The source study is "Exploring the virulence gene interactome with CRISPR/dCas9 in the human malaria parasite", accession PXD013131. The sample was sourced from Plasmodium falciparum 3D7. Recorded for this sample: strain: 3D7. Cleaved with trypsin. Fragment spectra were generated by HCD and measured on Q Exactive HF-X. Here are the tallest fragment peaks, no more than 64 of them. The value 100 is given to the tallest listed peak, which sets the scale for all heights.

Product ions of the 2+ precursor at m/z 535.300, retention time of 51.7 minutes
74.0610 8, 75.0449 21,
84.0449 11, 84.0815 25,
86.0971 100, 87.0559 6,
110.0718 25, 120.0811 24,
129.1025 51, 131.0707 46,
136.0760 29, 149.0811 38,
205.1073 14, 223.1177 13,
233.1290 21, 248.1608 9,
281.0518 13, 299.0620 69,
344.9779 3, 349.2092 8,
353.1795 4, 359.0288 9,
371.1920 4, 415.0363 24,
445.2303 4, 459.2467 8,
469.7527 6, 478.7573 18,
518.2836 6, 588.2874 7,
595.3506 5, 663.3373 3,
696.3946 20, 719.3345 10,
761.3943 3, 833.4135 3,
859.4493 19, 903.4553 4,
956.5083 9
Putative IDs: {"IPYTFVTTK": 0.99}
PTMs: none
Theoretical neutral mass: 1068.5855 Da
Intensity explained: 47%
Bonds covered: 6 of 8
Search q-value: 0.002
Protein match: 60S ribosomal protein L7ae/L30e, putative (PF3D7_0419800, Q8I1P0)
Observed mass: 1068.585 Da
Fragment matches: Imm-L/I at 86.10, y1-H2O+ at 129.10, Imm-Y at 136.08, Imm-K-NH3 at 84.08, Imm-F at 120.08, y6+ at 696.39, y7+ at 859.45, y8++ at 478.76, y8+ at 956.51, y2+ at 248.16, Imm-T at 74.06, y3+ at 349.21, y8-H2O++ at 469.75, y5+ at 595.35
Probable second peptide in the scan: VGAGSDSDFHEEAIMEFHR, charge 4, m/z 534.24; its peaks: y3+ at 459.25, y4+ at 588.29, y5+ at 719.33, y7+ at 903.46